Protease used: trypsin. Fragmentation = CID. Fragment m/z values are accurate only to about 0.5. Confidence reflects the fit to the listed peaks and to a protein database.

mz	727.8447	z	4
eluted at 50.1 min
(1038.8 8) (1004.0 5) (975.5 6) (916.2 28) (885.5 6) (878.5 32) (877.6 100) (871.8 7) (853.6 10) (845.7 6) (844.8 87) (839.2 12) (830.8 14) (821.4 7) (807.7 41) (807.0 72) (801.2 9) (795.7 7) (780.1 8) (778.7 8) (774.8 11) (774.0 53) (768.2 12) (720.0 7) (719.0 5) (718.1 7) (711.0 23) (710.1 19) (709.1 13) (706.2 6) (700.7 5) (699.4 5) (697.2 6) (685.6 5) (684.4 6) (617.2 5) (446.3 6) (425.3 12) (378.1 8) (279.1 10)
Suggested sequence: YDVLVGNAHVTDKEYEVDEN[+0.9840]GNPTTK
Assignment confidence: 20%
Could also be: YDVLVGNAHVTDKEYEVDENGNPTTK as its M+1 isotope (15%); YDVLVGN[+0.9840]AHVTDKEYEVDENGNPTTK (15%)
Interpreted peaks (first sequence):
(1038.8 8)[y18^2+] (1004.0 5)[?] (975.5 6)[?] (916.2 28)[?] (885.5 6)[?] (878.5 32)[?] (877.6 100)[y24^3+] (871.8 7)[?] (853.6 10)[?] (845.7 6)[?] (844.8 87)[y23^3+] (839.2 12)[?] (830.8 14)[?] (821.4 7)[?] (807.7 41)[?] (807.0 72)[y22^3+] (801.2 9)[?] (795.7 7)[?] (780.1 8)[?] (778.7 8)[?] (774.8 11)[?] (774.0 53)[y21^3+] (768.2 12)[?] (720.0 7)[?] (719.0 5)[?] (718.1 7)[?] (711.0 23)[y19-H2O^3+ or y19-NH3^3+] (710.1 19)[?] (709.1 13)[?] (706.2 6)[?] (700.7 5)[?] (699.4 5)[?] (697.2 6)[?] (685.6 5)[?] (684.4 6)[y12^2+] (617.2 5)[y6] (446.3 6)[y4] (425.3 12)[?] (378.1 8)[b3] (279.1 10)[b2]